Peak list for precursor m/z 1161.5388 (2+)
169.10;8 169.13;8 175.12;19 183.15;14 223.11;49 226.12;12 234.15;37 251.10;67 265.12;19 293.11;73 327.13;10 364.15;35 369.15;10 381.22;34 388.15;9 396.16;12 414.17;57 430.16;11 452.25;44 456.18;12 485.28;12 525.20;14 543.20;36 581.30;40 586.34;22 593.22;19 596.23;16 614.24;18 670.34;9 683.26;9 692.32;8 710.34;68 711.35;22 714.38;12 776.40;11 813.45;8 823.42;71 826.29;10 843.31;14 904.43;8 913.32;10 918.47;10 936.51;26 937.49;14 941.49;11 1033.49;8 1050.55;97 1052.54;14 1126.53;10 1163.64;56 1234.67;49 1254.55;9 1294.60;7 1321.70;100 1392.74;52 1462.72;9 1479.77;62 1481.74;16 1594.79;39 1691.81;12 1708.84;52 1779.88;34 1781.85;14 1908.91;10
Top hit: SYYEANDSASAINIIEEAFSK
Estimated probability: 0.99
Mods: none | Formula: C102H152N24O38 | Theoretical neutral mass: 2321.0699 Da | Precursor mass error: -3.0 ppm | Organism: Mus musculus | Precursor neutral mass: 2321.063 Da | Order not fixed by the main ion series: S1-Y2, S20-K21
Identified fragments:
234.15  y2 +SK
381.22  y3 +F
452.25  y4 +A
581.30  y5 +E
710.34  y6 +E
823.42  y7 +I
936.51  y8 +I
1050.55  y9 +N
1163.64  y10 +I
1234.67  y11 +A
1321.70  y12 +S
1392.74  y13 +A
1479.77  y14 +S
1594.79  y15 +D
1708.84  y16 +N
1779.88  y17 +A
1908.91  y18 +E
251.10  b2 +SY
414.17  b3 +Y
543.20  b4 +E
614.24  b5 +A
843.31  b7 +ND
692.32  y6-H2O
1691.81  y16-NH3
396.16  b3-H2O
525.20  b4-H2O
596.23  b5-H2O
826.29  b7-NH3
913.32  b8-NH3
223.11  a2
265.12  internal YE-CO
293.11  internal YE
327.13  internal YY
364.15  internal YEA
388.15  internal ANDS
430.16  internal EAND
456.18  internal YYE

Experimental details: Species of origin: Mus musculus. Experimental condition: material: nuclear extract; extract: GFP-trap immunoprecipitate. The enzyme used for digestion was trypsin. Run on Q Exactive HF-X, fragmented with HCD.